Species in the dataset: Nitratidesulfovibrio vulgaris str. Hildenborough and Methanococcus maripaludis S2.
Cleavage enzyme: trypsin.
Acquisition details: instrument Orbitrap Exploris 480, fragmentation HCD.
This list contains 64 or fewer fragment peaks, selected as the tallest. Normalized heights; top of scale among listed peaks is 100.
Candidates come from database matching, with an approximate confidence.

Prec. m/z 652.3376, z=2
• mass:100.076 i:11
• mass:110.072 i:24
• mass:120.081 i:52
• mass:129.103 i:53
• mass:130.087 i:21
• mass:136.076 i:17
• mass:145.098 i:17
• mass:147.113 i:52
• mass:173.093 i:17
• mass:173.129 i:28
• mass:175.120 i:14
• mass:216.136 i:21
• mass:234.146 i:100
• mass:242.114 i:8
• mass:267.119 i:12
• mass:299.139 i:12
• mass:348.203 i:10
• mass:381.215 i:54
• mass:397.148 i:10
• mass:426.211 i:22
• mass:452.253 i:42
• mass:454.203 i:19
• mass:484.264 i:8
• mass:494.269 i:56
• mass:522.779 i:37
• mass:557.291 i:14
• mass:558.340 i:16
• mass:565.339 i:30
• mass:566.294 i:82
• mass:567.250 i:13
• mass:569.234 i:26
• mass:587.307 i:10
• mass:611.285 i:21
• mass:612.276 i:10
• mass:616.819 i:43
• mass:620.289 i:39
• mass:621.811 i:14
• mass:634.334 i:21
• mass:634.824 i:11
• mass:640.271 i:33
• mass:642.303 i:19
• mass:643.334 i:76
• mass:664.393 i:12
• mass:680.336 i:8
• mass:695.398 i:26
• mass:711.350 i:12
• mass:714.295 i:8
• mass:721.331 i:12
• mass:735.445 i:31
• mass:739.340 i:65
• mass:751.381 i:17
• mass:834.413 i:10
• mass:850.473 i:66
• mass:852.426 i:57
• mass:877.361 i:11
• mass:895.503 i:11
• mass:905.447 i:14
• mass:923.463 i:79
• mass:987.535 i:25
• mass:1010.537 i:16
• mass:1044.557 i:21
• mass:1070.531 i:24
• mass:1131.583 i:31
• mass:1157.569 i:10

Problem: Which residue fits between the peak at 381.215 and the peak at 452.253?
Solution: The match is alanine (A): gap 71.038, residue mass 71.037.

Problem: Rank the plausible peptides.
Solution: ATSGHDAVLAFSK (99%)

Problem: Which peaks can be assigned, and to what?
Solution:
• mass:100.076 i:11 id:?
• mass:110.072 i:24 id:imm. H
• mass:120.081 i:52 id:imm. F
• mass:129.103 i:53 id:y1-18
• mass:130.087 i:21 id:y1-17
• mass:136.076 i:17 id:?
• mass:145.098 i:17 id:a2
• mass:147.113 i:52 id:y1
• mass:173.093 i:17 id:b2
• mass:173.129 i:28 id:?
• mass:175.120 i:14 id:?
• mass:216.136 i:21 id:y2-18
• mass:234.146 i:100 id:y2
• mass:242.114 i:8 id:b3-18
• mass:267.119 i:12 id:?
• mass:299.139 i:12 id:b4-18
• mass:348.203 i:10 id:?
• mass:381.215 i:54 id:y3
• mass:397.148 i:10 id:int SGHD
• mass:426.211 i:22 id:a5
• mass:452.253 i:42 id:y4
• mass:454.203 i:19 id:b5
• mass:484.264 i:8 id:?
• mass:494.269 i:56 id:y9(2+)
• mass:522.779 i:37 id:y10(2+)
• mass:557.291 i:14 id:y11-18(2+)
• mass:558.340 i:16 id:?
• mass:565.339 i:30 id:y5
• mass:566.294 i:82 id:y11(2+)
• mass:567.250 i:13 id:?
• mass:569.234 i:26 id:b6
• mass:587.307 i:10 id:?
• mass:611.285 i:21 id:?
• mass:612.276 i:10 id:a7
• mass:616.819 i:43 id:y12(2+)
• mass:620.289 i:39 id:?
• mass:621.811 i:14 id:?
• mass:634.334 i:21 id:?
• mass:634.824 i:11 id:?
• mass:640.271 i:33 id:b7
• mass:642.303 i:19 id:?
• mass:643.334 i:76 id:precursor-18(2+)
• mass:664.393 i:12 id:?
• mass:680.336 i:8 id:?
• mass:695.398 i:26 id:?
• mass:711.350 i:12 id:a8
• mass:714.295 i:8 id:?
• mass:721.331 i:12 id:b8-18
• mass:735.445 i:31 id:y7
• mass:739.340 i:65 id:b8
• mass:751.381 i:17 id:?
• mass:834.413 i:10 id:b9-18
• mass:850.473 i:66 id:y8
• mass:852.426 i:57 id:b9
• mass:877.361 i:11 id:?
• mass:895.503 i:11 id:?
• mass:905.447 i:14 id:b10-18
• mass:923.463 i:79 id:b10
• mass:987.535 i:25 id:y9
• mass:1010.537 i:16 id:?
• mass:1044.557 i:21 id:y10
• mass:1070.531 i:24 id:b11
• mass:1131.583 i:31 id:y11
• mass:1157.569 i:10 id:b12

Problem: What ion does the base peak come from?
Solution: Identity of m/z 234.146: y2 - the last 2 residues (SK), charge 1+.

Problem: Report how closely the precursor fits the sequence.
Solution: Calculation gives m/z 652.3357, hence an error of +2.9 ppm.